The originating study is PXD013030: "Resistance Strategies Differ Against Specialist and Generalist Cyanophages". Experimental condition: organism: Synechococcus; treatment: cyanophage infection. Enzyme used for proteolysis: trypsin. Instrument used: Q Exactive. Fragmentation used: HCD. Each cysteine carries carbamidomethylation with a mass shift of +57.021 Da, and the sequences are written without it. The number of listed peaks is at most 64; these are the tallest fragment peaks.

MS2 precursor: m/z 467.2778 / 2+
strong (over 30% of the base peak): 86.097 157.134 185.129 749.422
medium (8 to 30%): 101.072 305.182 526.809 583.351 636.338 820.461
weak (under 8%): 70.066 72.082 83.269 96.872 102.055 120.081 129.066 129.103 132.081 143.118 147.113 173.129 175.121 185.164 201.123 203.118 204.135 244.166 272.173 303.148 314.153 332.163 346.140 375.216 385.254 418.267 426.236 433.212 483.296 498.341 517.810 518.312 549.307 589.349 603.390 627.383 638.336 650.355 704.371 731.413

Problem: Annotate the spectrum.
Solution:
immonium L/I	86.097
y1-H2O	129.103
y1	147.113
a2	157.134
b2	185.129
y4-NH3++	201.123
y2	204.135
y3	305.182
int. LSM-H2O	314.153
int. LSM	332.163
y7++	375.216
y4	418.267
int. SMLT	433.212
y5	549.307
y6	636.338
y7-H2O	731.413
y7	749.422
y8	820.461

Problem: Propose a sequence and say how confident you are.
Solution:
- LALSMLTGK (0.99)

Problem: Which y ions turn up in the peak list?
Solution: y1, y2, y3, y4, y5, y6, y7 and y8.

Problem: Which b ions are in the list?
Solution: b2.